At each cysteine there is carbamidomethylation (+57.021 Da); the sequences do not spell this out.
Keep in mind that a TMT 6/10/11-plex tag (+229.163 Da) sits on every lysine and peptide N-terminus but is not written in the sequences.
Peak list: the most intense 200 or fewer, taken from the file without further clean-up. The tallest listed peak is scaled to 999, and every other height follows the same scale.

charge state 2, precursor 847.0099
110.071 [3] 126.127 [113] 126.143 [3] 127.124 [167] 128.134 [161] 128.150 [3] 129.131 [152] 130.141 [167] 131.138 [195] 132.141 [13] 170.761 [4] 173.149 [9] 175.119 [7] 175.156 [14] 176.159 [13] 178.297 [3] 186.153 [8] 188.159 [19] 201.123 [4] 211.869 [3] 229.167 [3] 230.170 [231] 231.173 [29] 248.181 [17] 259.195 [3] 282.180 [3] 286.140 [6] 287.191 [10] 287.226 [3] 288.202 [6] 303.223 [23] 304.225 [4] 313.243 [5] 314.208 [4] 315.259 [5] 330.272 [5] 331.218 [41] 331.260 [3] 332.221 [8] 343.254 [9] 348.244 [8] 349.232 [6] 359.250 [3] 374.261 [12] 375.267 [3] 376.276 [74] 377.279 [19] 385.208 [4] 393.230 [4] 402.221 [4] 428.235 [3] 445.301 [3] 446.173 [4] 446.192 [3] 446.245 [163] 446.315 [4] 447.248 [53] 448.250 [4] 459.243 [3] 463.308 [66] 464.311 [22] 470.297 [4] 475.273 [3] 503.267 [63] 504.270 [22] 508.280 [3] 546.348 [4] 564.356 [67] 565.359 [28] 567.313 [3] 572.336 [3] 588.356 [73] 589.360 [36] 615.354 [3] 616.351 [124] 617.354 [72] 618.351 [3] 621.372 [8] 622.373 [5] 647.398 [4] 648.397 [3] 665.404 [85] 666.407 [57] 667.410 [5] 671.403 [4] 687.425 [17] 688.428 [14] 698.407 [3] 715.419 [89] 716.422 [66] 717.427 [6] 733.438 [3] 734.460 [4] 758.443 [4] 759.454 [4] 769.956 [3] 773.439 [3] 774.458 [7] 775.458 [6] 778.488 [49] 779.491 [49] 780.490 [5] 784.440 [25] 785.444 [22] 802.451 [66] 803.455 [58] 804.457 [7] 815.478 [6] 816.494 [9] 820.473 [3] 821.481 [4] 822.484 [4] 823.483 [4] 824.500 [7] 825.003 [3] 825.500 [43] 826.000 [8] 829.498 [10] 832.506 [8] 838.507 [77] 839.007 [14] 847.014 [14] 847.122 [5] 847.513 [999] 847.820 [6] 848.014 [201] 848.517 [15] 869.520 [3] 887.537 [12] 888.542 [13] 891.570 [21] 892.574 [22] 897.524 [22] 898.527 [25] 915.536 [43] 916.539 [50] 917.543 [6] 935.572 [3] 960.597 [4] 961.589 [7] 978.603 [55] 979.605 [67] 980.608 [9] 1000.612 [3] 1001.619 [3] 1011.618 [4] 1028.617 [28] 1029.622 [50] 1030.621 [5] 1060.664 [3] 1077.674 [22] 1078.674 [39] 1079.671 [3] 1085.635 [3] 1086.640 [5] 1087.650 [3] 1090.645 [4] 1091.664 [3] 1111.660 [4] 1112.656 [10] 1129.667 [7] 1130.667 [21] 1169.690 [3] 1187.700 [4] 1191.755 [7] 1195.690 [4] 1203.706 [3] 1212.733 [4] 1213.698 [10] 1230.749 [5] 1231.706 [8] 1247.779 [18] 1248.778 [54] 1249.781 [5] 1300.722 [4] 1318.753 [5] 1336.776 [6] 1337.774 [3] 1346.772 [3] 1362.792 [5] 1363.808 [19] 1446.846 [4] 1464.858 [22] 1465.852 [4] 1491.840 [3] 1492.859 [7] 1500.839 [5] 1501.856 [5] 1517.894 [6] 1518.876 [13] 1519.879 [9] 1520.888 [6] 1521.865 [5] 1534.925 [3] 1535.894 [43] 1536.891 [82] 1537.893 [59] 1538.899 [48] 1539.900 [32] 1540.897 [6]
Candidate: TDGLVSLLTTSK, 0.99
Theoretical neutral mass: 1692.0075 Da; Share of listed intensity explained: 57%; Bond coverage: 11 of 11; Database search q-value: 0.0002; Protein match: Galactokinase (Galk1, Q9R0N0); Protein positions: 69-80; Species: Mus musculus; Observed mass: 1692.005 Da
Identified fragments: 230.170 tag ion, 131.138 tag reporter, 127.124 tag reporter, 130.141 tag reporter, 446.245 b2, 128.134 tag reporter, 129.131 tag reporter, 616.351 b4, 126.127 tag reporter, 715.419 b5, 665.404 y4, 376.276 y1, 588.356 a4, 617.354 b4 M+1, 979.605 y7 M+1, 564.356 y3, 716.422 b5 M+1, 463.308 y2, 802.451 b6, 503.267 b3, 803.455 b6 M+1, 666.407 y4 M+1, 978.603 y7, 447.248 b2 M+1, 779.491 y5 M+1, 778.488 y5, 915.536 b7, 331.218 b1, 589.360 a4 M+1, 231.173 tag ion M+1, 1028.617 b8, 565.359 y3 M+1, 784.440 b6-H2O, 303.223 a1, 785.444 b6-H2O M+1, 464.311 y2 M+1, 892.574 y6 M+1, 504.270 b3 M+1, 897.524 b7-H2O, 1077.674 y8, 891.570 y6, 377.279 y1 M+1, 1247.779 y10, 687.425 a5, 847.014 parent^2+, 688.428 a5 M+1, 132.141 tag reporter M+1, 888.542 a7 M+1, 887.537 a7, 980.608 y7 M+2, 332.221 b1 M+1, 1129.667 b9, 774.458 a6, 804.457 b6 M+2, 775.458 a6 M+1, 717.427 b5 M+2, 286.140 internal DGL, 1230.749 y10-NH3, 780.490 y5 M+2, 667.410 y4 M+2, 201.123 internal SL, 1111.660 b9-H2O, 546.348 y3-H2O, 647.398 y4-H2O, 304.225 a1 M+1, 448.250 b2 M+2, 314.208 internal SLL, 960.597 y7-H2O, 385.208 internal DGLV, 475.273 a3, 445.301 y2-H2O, 428.235 b2-H2O, 648.397 y4-H2O M+1, 359.250 y1-NH3

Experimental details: Organisms in this study: Homo sapiens and Mus musculus. Conditions of this sample: method: TMT isobaric labelling, high pH reversed-phase fractionation, nanoLC-MS/MS DDA; fraction: fraction 7. Proteolytic enzyme: trypsin. For these spectra the fragmentation method was HCD.